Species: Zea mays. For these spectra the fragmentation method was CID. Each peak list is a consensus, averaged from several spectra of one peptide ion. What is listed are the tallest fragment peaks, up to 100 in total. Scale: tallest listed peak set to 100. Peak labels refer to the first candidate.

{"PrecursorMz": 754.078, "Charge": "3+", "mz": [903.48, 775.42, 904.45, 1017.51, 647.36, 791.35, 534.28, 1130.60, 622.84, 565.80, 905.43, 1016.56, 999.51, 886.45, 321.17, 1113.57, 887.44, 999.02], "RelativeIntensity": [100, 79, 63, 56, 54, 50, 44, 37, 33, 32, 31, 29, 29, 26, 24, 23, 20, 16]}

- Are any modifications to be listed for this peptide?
  No modifications to list.

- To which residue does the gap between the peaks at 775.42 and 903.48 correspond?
  Spacing 128.06 -> glutamine (Q), residue mass 128.06.

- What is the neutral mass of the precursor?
  The neutral mass is 2259.212 Da, from (m/z − 1.00728) × 3.

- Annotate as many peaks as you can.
  321.17 = y3; 534.28 = y5; 647.36 = y6; 775.42 = y7; 903.48 = y8; 1016.56 = y9; 565.80 = y10 2+; 791.35 = b7; 1017.51 = b9; 999.02 = y18-NH3 2+; 999.51 = b9-H2O; 1113.57 = b10-NH3; 1130.60 = precursor 2+

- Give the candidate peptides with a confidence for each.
  1. VFLDSNDLLLNLQQLNVSSK (99%)

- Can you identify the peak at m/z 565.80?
  mz=565.80; ion=y10 2+; description=the last 10 residues (NLQQLNVSSK), charge 2+

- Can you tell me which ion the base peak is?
  Identity of m/z 903.48: y8 - the last 8 residues (QQLNVSSK), charge 1+.

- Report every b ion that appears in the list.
  b7 and b9.